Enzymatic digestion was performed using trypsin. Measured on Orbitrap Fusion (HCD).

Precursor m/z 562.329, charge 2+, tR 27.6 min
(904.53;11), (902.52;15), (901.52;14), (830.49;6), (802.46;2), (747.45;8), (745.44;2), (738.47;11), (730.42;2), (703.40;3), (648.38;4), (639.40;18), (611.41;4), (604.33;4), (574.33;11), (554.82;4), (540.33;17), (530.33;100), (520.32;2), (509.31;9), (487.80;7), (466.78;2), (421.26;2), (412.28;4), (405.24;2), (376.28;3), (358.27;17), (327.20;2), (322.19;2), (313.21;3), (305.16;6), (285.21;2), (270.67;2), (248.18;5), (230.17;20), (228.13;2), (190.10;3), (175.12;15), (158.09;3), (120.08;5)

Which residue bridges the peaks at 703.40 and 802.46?
The spacing of 99.06 matches valine (V), whose residue mass is 99.07.

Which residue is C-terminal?
The residue is arginine (R).

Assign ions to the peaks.
175.12 → y1
322.19 → y2
421.26 → y3
520.32 → y4
648.38 → y5
747.45 → y6
604.33 → b3
703.40 → b4
802.46 → b5
158.09 → y1-NH3
305.16 → y2-NH3
730.42 → y6-NH3
412.28 → b2-CH4SO
540.33 → b3-CH4SO
639.40 → b4-CH4SO
738.47 → b5-CH4SO
530.33 → parent-CH4SO^2
120.08 → immonium F
230.17 → whole tag

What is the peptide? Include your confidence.
(+229.16)-M(+15.99)VQVVFR [very high]

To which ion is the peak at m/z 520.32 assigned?
m/z 520.32: y4, the last 4 residues (VVFR), charge 1+.

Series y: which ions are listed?
y1, y2, y3, y4, y5 and y6.